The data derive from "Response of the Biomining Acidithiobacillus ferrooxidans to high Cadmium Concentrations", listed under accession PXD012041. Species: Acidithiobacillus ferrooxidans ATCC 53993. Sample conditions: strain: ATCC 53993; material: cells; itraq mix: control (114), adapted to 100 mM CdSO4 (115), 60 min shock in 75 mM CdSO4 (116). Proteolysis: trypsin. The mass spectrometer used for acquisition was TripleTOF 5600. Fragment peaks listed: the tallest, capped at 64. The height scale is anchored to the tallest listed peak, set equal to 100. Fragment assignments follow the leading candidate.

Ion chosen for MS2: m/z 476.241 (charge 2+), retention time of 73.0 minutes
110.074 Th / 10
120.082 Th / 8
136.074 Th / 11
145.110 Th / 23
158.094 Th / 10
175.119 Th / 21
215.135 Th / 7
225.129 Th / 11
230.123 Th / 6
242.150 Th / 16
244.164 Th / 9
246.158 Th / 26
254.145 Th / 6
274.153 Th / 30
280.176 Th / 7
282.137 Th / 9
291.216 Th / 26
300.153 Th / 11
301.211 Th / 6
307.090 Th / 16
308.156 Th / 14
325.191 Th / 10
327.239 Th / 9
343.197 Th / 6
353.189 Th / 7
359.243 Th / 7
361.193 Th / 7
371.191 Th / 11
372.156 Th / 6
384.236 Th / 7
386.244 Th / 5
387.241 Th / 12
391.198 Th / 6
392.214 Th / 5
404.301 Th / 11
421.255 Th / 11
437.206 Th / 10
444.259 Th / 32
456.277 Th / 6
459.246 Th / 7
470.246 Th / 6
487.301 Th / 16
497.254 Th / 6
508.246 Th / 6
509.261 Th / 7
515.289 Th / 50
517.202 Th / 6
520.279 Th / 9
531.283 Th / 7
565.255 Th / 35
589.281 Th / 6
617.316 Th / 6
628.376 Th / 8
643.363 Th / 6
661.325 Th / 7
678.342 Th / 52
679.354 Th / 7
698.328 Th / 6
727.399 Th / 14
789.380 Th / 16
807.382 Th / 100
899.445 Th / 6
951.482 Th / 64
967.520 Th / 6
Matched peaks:
175.12,y1
437.21,y3
508.25,y4
565.26,y5
678.34,y6
274.15,b1
387.24,b2
444.26,b3
515.29,b4
628.38,b5
158.09,y1-NH3
307.09,y2-NH3
661.33,y6-NH3
246.16,a1
359.24,a2
487.30,a4
242.15,internal LGA
145.11,tag ion
Possible peptides:
1. [iTRAQ4plex]-ELGAIC[Methylthio]R [firm]
Modified residues: an iTRAQ 4-plex tag on the N-terminus and methylthio (MMTS) blocking on C6
Chemical formula: C36[13C]3H70N11[15N]O11S2
Monoisotopic mass: 950.4799 Da
Intensity explained: 42%
Bonds covered: 6 of 6
Species: Acidithiobacillus ferrooxidans
Observed mass: 950.467 Da
Residues whose order the peaks leave open: none